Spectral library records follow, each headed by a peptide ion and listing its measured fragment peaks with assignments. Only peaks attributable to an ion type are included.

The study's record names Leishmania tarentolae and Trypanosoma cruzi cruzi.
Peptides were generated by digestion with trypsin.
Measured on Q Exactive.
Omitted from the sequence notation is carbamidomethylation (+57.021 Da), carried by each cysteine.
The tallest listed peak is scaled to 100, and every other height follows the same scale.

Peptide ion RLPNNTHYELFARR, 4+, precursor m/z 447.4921
136.08	25	Y immonium
175.12	38	y1+
242.20	17	a2+
270.19	46	b2+
331.71	22	y5++
364.53	24	y8+++
385.23	24	y3-NH3+
396.23	15	y6++
442.99	13	precursor-H2O++++
443.24	48	precursor-NH3++++
443.49	56	precursor-NH3++++ isotope
477.76	100	y7++
481.29	53	b4+
532.29	12	y4-NH3+
546.29	53	y8++
595.33	36	b5+
596.81	19	y9++
597.32	19	y9++ isotope
668.39	11	a6+
696.38	20	b6+
937.49	15	y7-NH3+
Certainty: very high

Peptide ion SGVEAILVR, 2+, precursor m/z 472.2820
72.08	100	V immonium
86.10	15	L/I immonium
117.07	4	a2+
145.06	7	b2+
175.12	13	y1+
244.13	10	b3+
274.19	4	y2+
387.27	9	y3+
500.36	9	y4+
571.39	26	y5+
700.44	24	y6+
Certainty: very high

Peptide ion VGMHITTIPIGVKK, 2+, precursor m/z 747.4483
104.05	5	M immonium
110.07	40	H immonium
129.10	73	a2+
130.09	4	y1-NH3+
147.11	12	y1+
223.15	16	int HI-CO
241.11	4	int MH-CO
251.15	17	int HI
257.20	6	y2-H2O+
268.17	11	int PIG
269.11	8	int MH
275.21	40	y2+
326.13	7	int GMH
367.23	10	int PIGV
374.27	5	y3+
382.19	6	int MHI
397.20	41	a4+
425.20	60	b4+
431.30	22	y4+
439.21	6	int GMHI
475.76	5	b9++
495.33	12	int PIGVK
510.28	30	a5+
538.28	47	b5+
594.87	4	y11-H2O++
603.88	36	y11++
621.32	5	b6-H2O+
639.33	12	b6+
641.43	62	y6+
669.40	6	y12++
697.91	11	y13++
722.37	13	b7-H2O+
738.44	8	precursor-H2O++
740.37	10	b7+
754.52	9	y7+
825.47	4	a8+
835.45	32	b8-H2O+
853.46	40	b8+
855.57	18	y8+
956.61	100	y9+
1069.69	41	y10+
1120.62	12	b11+
1206.76	6	y11+
1219.69	16	b12+
Certainty: very high

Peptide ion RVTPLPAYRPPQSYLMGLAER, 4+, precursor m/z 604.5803
175.12	22	y1+
227.64	9	b4++
339.21	17	b3-H2O+
357.22	73	b3+
375.20	15	y3+
488.28	14	y4+
539.37	33	a5+
545.30	96	y5+
567.36	79	b5+
676.34	82	y6+
681.34	8	y12++
723.40	23	b13-H2O++
723.90	27	b13-NH3++
732.41	34	b13++
732.91	47	b13++ isotope
789.44	33	y7+
813.94	45	b14++
814.44	57	b14++ isotope
840.93	24	y14++
870.48	21	b15++
870.98	42	b15++ isotope
876.45	22	y15++
876.95	29	y15++ isotope
916.47	10	y16-NH3++
924.98	73	y16++
925.48	100	y16++ isotope
1361.69	10	y12+
Certainty: very high